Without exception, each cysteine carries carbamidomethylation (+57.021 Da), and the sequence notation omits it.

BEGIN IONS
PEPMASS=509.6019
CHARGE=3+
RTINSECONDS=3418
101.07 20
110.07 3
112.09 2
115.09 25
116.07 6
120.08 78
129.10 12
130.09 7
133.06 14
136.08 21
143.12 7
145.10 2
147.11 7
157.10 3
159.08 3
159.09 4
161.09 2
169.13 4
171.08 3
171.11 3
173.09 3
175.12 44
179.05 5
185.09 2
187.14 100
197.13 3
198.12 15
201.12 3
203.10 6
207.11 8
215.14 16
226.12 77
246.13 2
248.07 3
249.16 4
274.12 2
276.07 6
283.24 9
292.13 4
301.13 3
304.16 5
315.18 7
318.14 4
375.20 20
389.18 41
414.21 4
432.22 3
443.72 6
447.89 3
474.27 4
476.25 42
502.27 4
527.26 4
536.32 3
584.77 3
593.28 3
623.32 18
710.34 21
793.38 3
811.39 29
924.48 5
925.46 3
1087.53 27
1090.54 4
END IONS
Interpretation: TIPQYITSFTAER
Chance of being right: 99%
Elemental formula: C69H107N17O22 | Monoisotopic mass: 1525.7777 Da | Precursor mass error: +4.1 ppm | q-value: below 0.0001 | Neutral mass: 1525.784 Da | Order taken from the database: T1-I2, P3-Q4
Identified fragments:
y1+ +R 175.12
y2+ +E 304.16
y3+ +A 375.20
y4+ +T 476.25
y5+ +F 623.32
y6+ +S 710.34
y7+ +T 811.39
y8+ +I 924.48
y9+ +Y 1087.53
b2+ +TI 215.14
y7-H2O+ 793.38
b2-H2O+ 197.13
a2+ 187.14
internal-TA-CO 145.10
internal-TA 173.09
internal-PQ-CO 198.12
internal-PQ 226.12
internal-QY 292.13
internal-PQY 389.18
internal-IPQY 502.27
immonium Q 101.07
immonium R-NH3 112.09
immonium F 120.08
immonium Y 136.08

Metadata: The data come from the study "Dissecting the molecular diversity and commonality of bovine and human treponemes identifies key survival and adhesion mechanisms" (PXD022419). The proteins were cleaved with trypsin. These spectra were measured on Q Exactive.